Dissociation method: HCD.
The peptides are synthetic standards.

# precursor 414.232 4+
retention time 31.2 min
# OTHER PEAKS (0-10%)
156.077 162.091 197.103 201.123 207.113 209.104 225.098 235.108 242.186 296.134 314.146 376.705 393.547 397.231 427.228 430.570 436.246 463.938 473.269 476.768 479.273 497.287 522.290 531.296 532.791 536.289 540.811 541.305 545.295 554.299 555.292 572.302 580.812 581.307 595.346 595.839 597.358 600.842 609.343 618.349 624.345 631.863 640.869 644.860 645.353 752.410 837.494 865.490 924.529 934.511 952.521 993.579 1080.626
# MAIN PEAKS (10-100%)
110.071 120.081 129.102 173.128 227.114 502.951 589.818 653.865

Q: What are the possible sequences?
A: FSIKPQRIEQISHA
Confidence: 99%

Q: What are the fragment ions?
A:
227.114: y2
314.146: y3
427.228: y4
555.292: y5
589.818: y10++
393.547: y10+++
653.865: y11++
436.246: y11+++
502.951: y13+++
235.108: b2
522.290: b13+++
209.104: y2-H2O
296.134: y3-H2O
580.812: y10-H2O++
581.307: y10-NH3++
644.860: y11-H2O++
645.353: y11-NH3++
207.113: a2
173.128: int SI-CO
197.103: int SH-CO
201.123: int SI
225.098: int SH
242.186: int IK
624.345: int PQRIE
752.410: int PQRIEQ
110.071: imm(H)
120.081: imm(F)